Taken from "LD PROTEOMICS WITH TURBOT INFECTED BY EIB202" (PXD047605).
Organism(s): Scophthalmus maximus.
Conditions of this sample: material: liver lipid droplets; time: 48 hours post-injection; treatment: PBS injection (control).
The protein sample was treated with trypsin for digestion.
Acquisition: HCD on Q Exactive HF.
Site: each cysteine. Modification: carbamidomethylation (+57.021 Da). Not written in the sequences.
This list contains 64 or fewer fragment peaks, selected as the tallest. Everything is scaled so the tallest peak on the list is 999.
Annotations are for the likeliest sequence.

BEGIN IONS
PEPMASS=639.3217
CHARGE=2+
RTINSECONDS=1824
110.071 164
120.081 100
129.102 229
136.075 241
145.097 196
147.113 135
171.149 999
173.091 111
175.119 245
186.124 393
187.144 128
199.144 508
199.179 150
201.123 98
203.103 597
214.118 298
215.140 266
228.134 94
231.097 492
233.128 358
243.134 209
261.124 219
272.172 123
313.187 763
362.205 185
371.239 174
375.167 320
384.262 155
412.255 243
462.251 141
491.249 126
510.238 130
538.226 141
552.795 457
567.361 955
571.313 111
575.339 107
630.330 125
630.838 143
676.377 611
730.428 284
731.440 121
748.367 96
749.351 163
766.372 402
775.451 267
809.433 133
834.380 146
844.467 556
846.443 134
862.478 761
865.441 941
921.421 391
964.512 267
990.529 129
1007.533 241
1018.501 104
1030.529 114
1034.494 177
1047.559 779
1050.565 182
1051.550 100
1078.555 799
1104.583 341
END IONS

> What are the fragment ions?
175.12 (y1), 462.25 (y3), 676.38 (y5), 775.45 (y6), 862.48 (y7), 990.53 (y8), 1047.56 (y9), 231.10 (b2), 844.47 (y7-H2O), 1030.53 (y9-NH3), 203.10 (a2), 630.33 (p-H2O²⁺)

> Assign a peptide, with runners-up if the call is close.
- TEGQSVTLTWR, probability 90%
Probable second peptide in the scan: ATPYNYPVPVR, charge 2, m/z 638.84; its peaks: 173.09 (b2), 371.24 (y3), 567.36 (y5), 730.43 (y6), 1007.53 (y8), 1104.58 (y9)